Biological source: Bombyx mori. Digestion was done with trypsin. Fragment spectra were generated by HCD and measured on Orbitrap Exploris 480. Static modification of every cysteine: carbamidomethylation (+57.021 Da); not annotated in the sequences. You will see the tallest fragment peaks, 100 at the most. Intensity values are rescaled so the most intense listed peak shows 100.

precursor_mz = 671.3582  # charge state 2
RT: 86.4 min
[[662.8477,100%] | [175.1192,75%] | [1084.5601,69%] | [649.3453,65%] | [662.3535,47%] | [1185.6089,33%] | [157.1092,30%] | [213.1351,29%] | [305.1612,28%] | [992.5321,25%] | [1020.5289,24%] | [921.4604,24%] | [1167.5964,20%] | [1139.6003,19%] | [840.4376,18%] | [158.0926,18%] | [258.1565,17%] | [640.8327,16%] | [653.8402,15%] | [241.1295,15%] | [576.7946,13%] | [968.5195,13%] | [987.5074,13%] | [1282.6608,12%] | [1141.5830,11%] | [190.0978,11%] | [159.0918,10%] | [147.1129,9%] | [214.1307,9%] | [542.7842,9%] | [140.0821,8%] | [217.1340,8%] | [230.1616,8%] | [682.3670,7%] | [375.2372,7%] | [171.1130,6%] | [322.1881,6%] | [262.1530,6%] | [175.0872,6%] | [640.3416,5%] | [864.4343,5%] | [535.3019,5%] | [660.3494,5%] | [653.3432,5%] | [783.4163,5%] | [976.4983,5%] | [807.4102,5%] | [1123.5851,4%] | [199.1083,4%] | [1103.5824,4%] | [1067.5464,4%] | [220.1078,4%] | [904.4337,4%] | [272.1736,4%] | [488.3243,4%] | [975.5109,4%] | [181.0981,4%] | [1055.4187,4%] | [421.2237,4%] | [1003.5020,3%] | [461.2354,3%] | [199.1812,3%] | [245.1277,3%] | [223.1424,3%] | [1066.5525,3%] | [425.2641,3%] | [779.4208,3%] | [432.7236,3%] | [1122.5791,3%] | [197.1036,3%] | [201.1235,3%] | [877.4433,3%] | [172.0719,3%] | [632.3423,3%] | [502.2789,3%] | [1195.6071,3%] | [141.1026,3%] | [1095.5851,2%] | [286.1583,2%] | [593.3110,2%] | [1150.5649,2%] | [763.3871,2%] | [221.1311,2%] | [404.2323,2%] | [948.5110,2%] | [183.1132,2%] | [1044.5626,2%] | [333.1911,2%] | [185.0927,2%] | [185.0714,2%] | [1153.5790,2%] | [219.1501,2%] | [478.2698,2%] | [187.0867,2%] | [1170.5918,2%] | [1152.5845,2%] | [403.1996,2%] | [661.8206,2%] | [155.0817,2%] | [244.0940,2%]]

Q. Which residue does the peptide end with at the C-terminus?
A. The residue is arginine (R).

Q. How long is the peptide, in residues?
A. 12 residues in total.

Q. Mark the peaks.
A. 662.85 is parent-17^2 | 175.12 is y1 | 1084.56 is y10 | 662.35 is parent-18^2 | 1185.61 is y11 | 157.11 is y1-18 | 305.16 is y2-17 | 992.53 is a10 | 1020.53 is b10 | 921.46 is b9 | 1167.60 is b11 | 1139.60 is a11 | 840.44 is y8 | 158.09 is y1-17 | 258.16 is b2 | 241.13 is b2-17 | 987.51 is y9 | 542.78 is y10^2 | 217.13 is internal PF-28 | 230.16 is a2 | 682.37 is y6 | 171.11 is internal TP-28 | 322.19 is y2 | 864.43 is b8 | 535.30 is y5 | 660.35 is b6 | 783.42 is y7 | 807.41 is b7 | 199.11 is internal TP | 1067.55 is y10-18+i | 904.43 is b9-17 | 181.10 is internal TP-18 | 1003.50 is b10-17 | 461.24 is b9^2 | 245.13 is internal PF | 1066.55 is y10-18 | 779.42 is a7 | 432.72 is b8^2 | 502.28 is b4 | 593.31 is y11^2 | 1150.56 is b11-17 | 404.23 is y3-17 | 403.20 is internal TPFG

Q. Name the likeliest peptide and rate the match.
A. RTPFGTFGGVFR (prob. 0.99)